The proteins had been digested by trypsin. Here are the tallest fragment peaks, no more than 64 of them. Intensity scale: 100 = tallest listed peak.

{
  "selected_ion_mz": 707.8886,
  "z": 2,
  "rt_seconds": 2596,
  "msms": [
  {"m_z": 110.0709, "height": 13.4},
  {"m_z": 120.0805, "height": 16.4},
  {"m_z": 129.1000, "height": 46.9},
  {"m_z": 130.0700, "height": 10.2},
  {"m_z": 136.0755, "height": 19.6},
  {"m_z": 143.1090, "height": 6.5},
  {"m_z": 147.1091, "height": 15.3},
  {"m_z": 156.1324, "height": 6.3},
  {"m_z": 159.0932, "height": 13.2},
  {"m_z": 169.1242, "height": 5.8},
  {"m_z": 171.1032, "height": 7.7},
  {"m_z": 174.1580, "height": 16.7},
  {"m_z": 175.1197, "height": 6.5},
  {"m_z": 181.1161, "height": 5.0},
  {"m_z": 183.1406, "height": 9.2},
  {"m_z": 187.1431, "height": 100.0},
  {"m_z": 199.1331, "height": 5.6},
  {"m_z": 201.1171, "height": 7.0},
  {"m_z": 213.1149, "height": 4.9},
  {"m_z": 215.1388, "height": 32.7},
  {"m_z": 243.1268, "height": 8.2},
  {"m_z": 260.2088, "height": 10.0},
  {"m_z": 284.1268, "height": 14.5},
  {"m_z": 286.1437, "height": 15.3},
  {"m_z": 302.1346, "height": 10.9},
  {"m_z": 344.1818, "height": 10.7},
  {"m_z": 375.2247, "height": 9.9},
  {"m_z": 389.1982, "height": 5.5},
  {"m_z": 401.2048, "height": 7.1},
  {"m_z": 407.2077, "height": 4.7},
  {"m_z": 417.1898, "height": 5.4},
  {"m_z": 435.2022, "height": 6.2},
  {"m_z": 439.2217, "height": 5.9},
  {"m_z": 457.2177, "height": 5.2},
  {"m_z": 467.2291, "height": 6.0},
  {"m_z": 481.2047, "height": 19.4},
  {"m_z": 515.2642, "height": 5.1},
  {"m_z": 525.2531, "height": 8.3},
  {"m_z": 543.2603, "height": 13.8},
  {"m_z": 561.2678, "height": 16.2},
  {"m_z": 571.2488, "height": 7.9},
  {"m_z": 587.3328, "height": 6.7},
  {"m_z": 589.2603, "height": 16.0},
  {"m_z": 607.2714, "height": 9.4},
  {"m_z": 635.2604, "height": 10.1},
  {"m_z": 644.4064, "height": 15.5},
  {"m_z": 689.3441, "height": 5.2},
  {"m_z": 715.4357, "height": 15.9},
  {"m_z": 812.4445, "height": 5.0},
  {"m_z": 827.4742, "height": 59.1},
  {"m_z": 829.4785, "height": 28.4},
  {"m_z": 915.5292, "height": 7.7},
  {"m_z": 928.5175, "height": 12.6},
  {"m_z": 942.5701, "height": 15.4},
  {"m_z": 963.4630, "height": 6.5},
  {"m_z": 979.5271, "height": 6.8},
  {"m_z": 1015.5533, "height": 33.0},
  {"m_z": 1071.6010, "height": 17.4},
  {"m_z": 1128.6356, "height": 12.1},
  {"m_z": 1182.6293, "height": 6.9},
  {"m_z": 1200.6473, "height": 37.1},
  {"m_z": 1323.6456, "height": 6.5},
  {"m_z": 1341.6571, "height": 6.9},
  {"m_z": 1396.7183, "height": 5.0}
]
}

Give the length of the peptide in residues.
13 residues in total.

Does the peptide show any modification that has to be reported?
Negative.

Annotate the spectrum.
375.22 [y3 +DIK], 715.44 [y7], 829.48 [y8 +N], 942.57 [y9 +I], 1071.60 [y10 +E], 1200.65 [y11 +E], 215.14 [b2 +TI], 344.18 [b3 +E], 812.44 [y8-17], 1182.63 [y11-18], 187.14 [a2]

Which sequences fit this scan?
TIEEINAGIVDIK - fairly confident, 90%

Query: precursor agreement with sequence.
Referenced to the computed m/z of 707.8930, the error is -6.3 ppm.

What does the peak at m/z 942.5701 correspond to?
At m/z 942.5701: y9, corresponding to the last 9 residues (INAGIVDIK), charge 1+.

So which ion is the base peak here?
The signal at m/z 187.1431 is annotated a2: the first 2 residues (TI), charge 1+, minus CO.